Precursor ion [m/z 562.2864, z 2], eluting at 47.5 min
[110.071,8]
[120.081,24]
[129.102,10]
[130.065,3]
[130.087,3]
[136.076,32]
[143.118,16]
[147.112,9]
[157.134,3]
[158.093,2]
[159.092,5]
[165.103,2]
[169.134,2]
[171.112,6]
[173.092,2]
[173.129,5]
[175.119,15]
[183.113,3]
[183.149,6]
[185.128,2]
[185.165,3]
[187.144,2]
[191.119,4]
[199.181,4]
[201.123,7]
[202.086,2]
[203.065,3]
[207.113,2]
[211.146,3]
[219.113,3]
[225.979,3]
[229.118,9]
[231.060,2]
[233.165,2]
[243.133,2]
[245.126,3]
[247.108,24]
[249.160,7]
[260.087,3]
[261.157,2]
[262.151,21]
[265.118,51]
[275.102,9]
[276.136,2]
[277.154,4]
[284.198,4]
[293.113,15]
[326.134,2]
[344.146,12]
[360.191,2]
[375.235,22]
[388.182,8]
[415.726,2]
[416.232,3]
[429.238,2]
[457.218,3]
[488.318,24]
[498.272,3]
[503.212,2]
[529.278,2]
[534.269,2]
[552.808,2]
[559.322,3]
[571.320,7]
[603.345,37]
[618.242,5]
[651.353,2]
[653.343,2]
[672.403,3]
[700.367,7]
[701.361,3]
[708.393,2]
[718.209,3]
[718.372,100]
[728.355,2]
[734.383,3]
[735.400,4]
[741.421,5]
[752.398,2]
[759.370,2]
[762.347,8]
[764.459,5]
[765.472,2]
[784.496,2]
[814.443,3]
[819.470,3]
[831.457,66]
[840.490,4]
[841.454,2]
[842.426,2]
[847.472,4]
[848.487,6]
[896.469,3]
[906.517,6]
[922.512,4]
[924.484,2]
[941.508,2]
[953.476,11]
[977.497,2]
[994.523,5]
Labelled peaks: y1 at 175.119 | y2 at 262.151 | y3 at 375.235 | y4 at 488.318 | y5 at 603.345 | y6 at 718.372 | y7 at 831.457 | y7^2 at 416.232 | y8 at 994.523 | b2 at 293.113 | y1-NH3 at 158.093 | y2-NH3 at 245.126 | y6-H2O at 700.367 | y8-NH3 at 977.497 | b2-H2O at 275.102 | b3-H2O at 388.182 | b4-H2O at 503.212 | b5-H2O at 618.242 | a2 at 265.118 | internal LS-CO at 173.129 | internal LS-H2O at 183.113 | internal LS at 201.123 | internal DD-CO at 203.065 | internal LD at 229.118 | internal DD at 231.060 | internal YL-CO at 249.160 | internal YL at 277.154 | internal LDD at 344.146 | immonium Y at 136.076
Best match: EYLDDLLSR
Confidence: 99%
Elemental formula: C49H78N12O18
Calculated monoisotopic mass: 1122.5557 Da
Explained intensity: 62%
Backbone bonds with an ion: 8 of 8

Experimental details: The biological source of the sample is Scophthalmus maximus. For digestion, trypsin was used. Spectra were acquired by HCD fragmentation; the instrument was Q Exactive HF.